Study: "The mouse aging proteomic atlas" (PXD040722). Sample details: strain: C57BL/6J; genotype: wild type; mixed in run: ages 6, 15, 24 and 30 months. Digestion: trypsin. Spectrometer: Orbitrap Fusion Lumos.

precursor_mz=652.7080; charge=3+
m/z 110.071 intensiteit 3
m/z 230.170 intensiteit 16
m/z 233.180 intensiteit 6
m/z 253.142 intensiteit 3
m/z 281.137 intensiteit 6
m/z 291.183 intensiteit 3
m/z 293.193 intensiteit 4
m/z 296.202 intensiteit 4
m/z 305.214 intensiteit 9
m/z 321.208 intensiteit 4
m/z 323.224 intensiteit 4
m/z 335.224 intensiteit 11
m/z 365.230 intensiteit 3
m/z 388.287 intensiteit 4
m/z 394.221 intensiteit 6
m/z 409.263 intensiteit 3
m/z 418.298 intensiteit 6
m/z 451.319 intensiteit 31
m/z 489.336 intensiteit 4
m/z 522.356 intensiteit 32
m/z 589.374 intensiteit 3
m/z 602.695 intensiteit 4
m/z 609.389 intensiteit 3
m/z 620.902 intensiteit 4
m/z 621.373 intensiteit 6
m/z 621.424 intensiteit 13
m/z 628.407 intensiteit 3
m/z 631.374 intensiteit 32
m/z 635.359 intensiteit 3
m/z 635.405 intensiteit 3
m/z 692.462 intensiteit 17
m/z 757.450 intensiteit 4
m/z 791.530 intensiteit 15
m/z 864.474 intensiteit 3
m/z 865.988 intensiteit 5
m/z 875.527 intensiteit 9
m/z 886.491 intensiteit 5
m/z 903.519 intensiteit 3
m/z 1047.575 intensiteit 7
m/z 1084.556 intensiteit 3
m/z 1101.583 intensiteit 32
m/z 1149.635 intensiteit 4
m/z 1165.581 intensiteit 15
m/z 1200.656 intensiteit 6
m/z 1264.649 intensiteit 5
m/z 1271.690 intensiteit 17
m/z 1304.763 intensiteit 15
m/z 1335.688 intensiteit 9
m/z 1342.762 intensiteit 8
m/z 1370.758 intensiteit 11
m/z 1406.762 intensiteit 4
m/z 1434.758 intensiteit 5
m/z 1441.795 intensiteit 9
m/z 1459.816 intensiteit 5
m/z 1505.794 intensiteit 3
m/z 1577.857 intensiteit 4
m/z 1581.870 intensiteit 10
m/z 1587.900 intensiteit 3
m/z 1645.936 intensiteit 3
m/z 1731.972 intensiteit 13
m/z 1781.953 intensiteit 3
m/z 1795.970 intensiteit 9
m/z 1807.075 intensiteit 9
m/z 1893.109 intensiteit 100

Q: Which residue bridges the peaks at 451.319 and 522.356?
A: Gap: 71.037 | Match: alanine (A) | Residue mass: 71.037

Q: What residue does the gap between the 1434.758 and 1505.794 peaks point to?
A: The gap is 71.036, which matches alanine (A), residue mass 71.037.

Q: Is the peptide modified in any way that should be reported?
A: Yes. On the peptide: a TMTpro tag on the N-terminus, oxidation on M6 and a TMTpro tag on K12.

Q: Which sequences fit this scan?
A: (tmtpro)-LAREEM(ox)DVAVAK(tmtpro), probability 0.99

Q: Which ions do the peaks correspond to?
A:
522.356 y2
1101.583 b7-CH4SO
631.374 parent-CH4SO^3
451.319 y1
1271.690 b9-CH4SO
692.462 y4
1165.581 b7
791.530 y5
621.424 y3
1370.758 b10-CH4SO
1441.795 b11-CH4SO
1335.688 b9
305.214 cleaved tag
875.527 a5
1200.656 b8-CH4SO
418.298 b1
1434.758 b10
1264.649 b8
886.491 b5-NH3
323.224 b3^2
757.450 b4-NH3
1406.762 a10
489.336 b2
628.407 b3-NH3
903.519 b5
1505.794 b11

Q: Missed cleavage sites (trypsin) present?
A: The chain stayed uncut after R3, which makes 1.

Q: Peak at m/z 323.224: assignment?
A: That peak, m/z 323.224, is b3^2: the first 3 residues (LAR), charge 2+.

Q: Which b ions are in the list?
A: b1, b2, b3, b5, b7, b8, b9, b10 and b11.